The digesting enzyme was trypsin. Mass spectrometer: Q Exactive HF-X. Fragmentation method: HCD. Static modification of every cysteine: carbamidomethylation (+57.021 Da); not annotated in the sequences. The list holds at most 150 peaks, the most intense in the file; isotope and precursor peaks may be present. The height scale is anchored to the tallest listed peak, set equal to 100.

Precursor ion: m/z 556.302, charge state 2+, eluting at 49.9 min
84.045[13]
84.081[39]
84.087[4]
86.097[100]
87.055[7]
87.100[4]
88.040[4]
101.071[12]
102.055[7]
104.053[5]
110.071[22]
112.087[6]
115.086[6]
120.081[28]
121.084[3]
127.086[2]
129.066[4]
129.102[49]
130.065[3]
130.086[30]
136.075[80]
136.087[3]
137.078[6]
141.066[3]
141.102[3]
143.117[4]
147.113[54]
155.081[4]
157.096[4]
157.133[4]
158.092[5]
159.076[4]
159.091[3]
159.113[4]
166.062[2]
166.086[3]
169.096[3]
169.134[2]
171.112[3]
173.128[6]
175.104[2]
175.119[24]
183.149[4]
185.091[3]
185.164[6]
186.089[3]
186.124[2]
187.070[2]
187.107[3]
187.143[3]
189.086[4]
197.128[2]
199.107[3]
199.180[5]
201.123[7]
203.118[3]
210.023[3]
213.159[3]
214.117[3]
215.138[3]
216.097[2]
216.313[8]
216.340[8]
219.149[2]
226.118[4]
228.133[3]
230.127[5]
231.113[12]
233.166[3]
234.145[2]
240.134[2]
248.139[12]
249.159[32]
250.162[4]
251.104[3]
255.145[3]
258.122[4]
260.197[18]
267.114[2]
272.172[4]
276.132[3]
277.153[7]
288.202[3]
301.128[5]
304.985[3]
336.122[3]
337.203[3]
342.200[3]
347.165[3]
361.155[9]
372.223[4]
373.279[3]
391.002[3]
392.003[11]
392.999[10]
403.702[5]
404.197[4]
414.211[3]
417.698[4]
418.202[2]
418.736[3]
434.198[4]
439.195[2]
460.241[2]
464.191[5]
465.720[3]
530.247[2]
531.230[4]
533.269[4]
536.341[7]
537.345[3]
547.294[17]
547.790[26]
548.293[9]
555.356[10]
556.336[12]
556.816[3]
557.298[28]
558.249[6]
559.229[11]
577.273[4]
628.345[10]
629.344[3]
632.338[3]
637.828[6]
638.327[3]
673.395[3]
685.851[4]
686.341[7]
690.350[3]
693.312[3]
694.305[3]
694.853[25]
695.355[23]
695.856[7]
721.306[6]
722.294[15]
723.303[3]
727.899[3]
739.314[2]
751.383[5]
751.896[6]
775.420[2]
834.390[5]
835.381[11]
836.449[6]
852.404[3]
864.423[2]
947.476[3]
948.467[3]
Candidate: QFYHYIIK
How sure: 99%
Not ruled out: -
PTMs: none | Calculated monoisotopic mass: 1110.5862 Da | Observed mass: 1110.589 Da | Residues whose order the peaks leave open: Q1-F2
Fragment ions: 86.10 -> immonium L/I | 136.08 -> immonium Y | 147.11 -> y1 | 129.10 -> y1-H2O | 84.08 -> immonium K-NH3 | 249.16 -> internal YI-CO | 130.09 -> y1-NH3 | 120.08 -> immonium F | 547.79 -> precursor-NH3²⁺ | 110.07 -> immonium H | 260.20 -> y2 | 547.29 -> precursor-H2O²⁺ | 722.29 -> b5-NH3 | 84.05 -> immonium Q-NH3 | 101.07 -> a1 | 248.14 -> a2 | 559.23 -> b4-NH3 | 835.38 -> b6-NH3 | 548.29 -> precursor-NH3²⁺ isotope | 361.16 -> b5-H2O²⁺ | 536.34 -> y4 | 277.15 -> internal YI | 137.08 -> immonium Y isotope | 836.45 -> y6 | 558.25 -> b4-H2O | 721.31 -> b5-H2O | 834.39 -> b6-H2O | 464.19 -> internal YHY | 301.13 -> internal YH | 577.27 -> internal YHYI | 417.70 -> b6-H2O²⁺ | 87.10 -> immonium L/I isotope | 250.16 -> internal YI-CO isotope | 258.12 -> b2-H2O | 276.13 -> b2 | 852.40 -> b6 | 723.30 -> b5-NH3 isotope | 537.35 -> y4 isotope | 673.40 -> y5 | 414.21 -> internal HYI | 337.20 -> y5²⁺ | 373.28 -> y3 | 947.48 -> b7-H2O | 121.08 -> immonium F isotope | 418.74 -> y6²⁺ | 948.47 -> b7-NH3 | 418.20 -> b6-H2O²⁺ isotope | 739.31 -> b5 | 439.20 -> b3